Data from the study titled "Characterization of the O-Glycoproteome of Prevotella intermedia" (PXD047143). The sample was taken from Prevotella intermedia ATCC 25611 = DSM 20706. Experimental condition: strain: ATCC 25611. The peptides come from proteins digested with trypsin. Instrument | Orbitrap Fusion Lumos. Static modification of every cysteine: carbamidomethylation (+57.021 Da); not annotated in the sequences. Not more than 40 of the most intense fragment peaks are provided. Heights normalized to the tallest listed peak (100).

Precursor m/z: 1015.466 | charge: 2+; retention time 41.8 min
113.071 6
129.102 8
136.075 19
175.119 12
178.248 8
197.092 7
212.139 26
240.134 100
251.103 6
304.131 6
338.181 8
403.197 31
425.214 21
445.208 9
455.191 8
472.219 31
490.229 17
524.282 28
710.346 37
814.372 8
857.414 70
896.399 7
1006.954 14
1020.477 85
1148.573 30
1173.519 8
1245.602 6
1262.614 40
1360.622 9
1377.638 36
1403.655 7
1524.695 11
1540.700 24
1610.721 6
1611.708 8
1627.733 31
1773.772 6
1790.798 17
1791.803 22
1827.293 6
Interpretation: [+26.0157]-VNYSYDNKYFGEVSYR [very likely]
Mods: an acetaldehyde adduct on the N-terminus
Share of listed intensity explained: 84%
Bond coverage: 12 of 15
Fragment matches: b2 = 240.134 | y8 = 1020.477 | y7 = 857.414 | y10 = 1262.614 | y6 = 710.346 | b3 = 403.197 | y13 = 1627.733 | b4-H2O = 472.219 | y9 = 1148.573 | y4 = 524.282 | a2 = 212.139 | y12 = 1540.700 | y14+i = 1791.803 | y3 = 425.214 | immonium Y = 136.075 | y14 = 1790.798 | b4 = 490.229 | parent-NH3^2 = 1006.954 | y1 = 175.119 | y11-NH3 = 1360.622 | y2 = 338.181 | y13^2 = 814.372 | b9 = 1173.519 | y14-NH3 = 1773.772 | y13-NH3 = 1610.721 | internal YS = 251.103